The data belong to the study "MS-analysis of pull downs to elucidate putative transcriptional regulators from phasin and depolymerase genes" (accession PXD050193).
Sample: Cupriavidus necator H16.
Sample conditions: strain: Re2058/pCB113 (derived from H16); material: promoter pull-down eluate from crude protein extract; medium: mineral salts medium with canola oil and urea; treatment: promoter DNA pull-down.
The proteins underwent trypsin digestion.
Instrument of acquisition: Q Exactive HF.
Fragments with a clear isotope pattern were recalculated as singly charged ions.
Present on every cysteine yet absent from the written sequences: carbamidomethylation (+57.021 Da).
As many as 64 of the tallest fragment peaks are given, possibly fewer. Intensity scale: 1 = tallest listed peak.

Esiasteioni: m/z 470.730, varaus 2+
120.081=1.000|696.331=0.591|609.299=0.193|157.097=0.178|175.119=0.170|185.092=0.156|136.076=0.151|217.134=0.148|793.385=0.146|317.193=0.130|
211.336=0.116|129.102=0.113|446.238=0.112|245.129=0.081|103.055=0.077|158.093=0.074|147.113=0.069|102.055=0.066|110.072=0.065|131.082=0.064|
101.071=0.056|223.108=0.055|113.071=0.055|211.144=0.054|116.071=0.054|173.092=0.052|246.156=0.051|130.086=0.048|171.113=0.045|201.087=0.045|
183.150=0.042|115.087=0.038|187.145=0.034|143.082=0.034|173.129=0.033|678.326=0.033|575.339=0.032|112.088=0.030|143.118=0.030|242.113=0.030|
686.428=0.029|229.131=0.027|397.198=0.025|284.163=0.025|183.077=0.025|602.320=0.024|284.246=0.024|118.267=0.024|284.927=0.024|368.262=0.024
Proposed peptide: FPSYEAAR
Conf.: 0.99
Lower-ranked matches: none in contention
Mods: none
Elemental formula: C43H61N11O13
Calculated monoisotopic mass: 939.4450 Da
Matched intensity: 74%
Bonds covered: 7 of 7
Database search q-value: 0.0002
Protein's organism: Cupriavidus necator
Neutral mass: 939.445 Da
Fragment assignments: 102.055 is immonium E, 112.088 is immonium R-17, 115.087 is int. AA-28, 120.081 is immonium F, 136.076 is immonium Y, 143.082 is int. AA, 157.097 is int. PS-28, 158.093 is y1-17, 173.092 is int. EA-28, 175.119 is y1, 183.077 is int. EA-18, 185.092 is int. PS, 201.087 is int. EA, 217.134 is a2, 229.131 is y2-17, 245.129 is b2, 246.156 is y2, 317.193 is y3, 397.198 is y7^2, 446.238 is y4, 609.299 is y5, 678.326 is y6-18, 696.331 is y6, 793.385 is y7